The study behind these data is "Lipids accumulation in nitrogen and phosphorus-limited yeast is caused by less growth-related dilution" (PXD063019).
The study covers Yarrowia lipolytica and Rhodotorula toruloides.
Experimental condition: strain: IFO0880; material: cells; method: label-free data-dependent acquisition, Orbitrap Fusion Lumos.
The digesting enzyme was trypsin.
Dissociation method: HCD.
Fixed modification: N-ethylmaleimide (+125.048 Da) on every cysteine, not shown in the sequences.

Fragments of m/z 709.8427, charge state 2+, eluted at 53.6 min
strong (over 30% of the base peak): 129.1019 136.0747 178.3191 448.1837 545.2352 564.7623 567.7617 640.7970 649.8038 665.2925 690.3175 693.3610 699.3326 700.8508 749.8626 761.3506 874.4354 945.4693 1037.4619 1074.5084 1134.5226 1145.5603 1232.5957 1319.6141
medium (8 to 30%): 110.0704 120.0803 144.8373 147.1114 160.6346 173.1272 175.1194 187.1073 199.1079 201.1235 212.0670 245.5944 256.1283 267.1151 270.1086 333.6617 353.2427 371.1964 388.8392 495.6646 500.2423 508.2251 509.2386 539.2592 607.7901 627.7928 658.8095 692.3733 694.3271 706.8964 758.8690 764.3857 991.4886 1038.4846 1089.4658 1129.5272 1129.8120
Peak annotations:
448.1837: y3
690.3175: y5
761.3506: y6
874.4354: y7
945.4693: y8
1074.5084: y9
1145.5603: y10
1232.5957: y11
1319.6141: y12
187.1073: b2
607.7901: y11-H2O^2+
256.1283: b3-H2O
700.8508: precursor-H2O^2+
509.2386: int. LEHE
110.0704: imm. H
136.0747: imm. Y
Sequences that fit: {"VSSAEAIALEHEY": "high, 99%"}
Mods: none; Share of listed intensity explained: 30%; Backbone bonds with an ion: 9 of 12; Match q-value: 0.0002; Measured neutral mass: 1417.671 Da; Cleavage: one end was not made by the enzyme